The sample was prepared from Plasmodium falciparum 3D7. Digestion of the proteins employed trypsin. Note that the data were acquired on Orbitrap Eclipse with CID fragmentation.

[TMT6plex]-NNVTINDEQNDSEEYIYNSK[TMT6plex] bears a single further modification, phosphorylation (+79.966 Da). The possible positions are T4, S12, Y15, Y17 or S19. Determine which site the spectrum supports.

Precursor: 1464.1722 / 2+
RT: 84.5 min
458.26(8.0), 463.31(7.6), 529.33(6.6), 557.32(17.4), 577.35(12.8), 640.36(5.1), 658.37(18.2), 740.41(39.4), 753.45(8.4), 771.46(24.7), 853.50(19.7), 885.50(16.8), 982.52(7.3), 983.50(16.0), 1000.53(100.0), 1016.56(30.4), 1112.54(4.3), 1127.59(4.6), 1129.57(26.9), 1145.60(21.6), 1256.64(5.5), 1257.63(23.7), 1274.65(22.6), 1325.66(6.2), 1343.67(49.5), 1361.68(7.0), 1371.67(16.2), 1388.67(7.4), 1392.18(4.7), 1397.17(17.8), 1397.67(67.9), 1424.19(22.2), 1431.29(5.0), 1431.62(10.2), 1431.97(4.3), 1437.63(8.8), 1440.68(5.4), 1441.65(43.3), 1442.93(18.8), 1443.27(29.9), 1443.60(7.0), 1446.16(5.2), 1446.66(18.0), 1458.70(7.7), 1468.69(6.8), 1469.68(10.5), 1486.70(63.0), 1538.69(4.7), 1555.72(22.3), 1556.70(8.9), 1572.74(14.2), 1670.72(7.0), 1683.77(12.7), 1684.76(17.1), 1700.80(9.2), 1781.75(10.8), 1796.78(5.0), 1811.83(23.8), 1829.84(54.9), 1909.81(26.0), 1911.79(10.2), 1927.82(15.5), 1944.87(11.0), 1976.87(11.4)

[TMT6plex]-NNVTINDEQNDS[Phospho]EEYIYNSK[TMT6plex], with S12 as the site. y6 at 1016.56, y7 at 1145.60 and y8 at 1274.65: consistent with S12, not with Y15. Supporting ion data: y4 at 740.41, y6 at 1016.56 and y8 at 1274.65. Fit: S12, not Y17. Ion(s) y4 at 740.41, y6 at 1016.56 and y8 at 1274.65: match for S12, no match for S19.

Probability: 99%
Annotation: b7 1000.53, b11 1486.70, y13-H3PO4 1829.84, y9-H3PO4 1343.67, y9 1441.65, y4 740.41, y6 1016.56, b8 1129.57, y13-H2O 1909.81, b5 771.46, b9 1257.63, y8 1274.65, b12-H3PO4 1555.72, y7 1145.60, y5 853.50, b4 658.37, b3 557.32, b13-H3PO4 1684.76, b6 885.50, b10 1371.67, b7-NH3 983.50, y13 1927.82, y11-H3PO4 1572.74, y3 577.35, b15-H3PO4 1976.87, y14-H3PO4 1944.87, y12-NH3 1781.75, b11-NH3 1469.68, b14 1911.79, y12-H3PO4 1700.80, b5-H2O 753.45, b2 458.26, y10-H3PO4 1458.70, y2 463.31, b7-H2O 982.52, y11 1670.72, b11-H2O 1468.69, a3 529.33, y8-H2O 1256.64, b4-H2O 640.36, y7-H2O 1127.59, b8-NH3 1112.54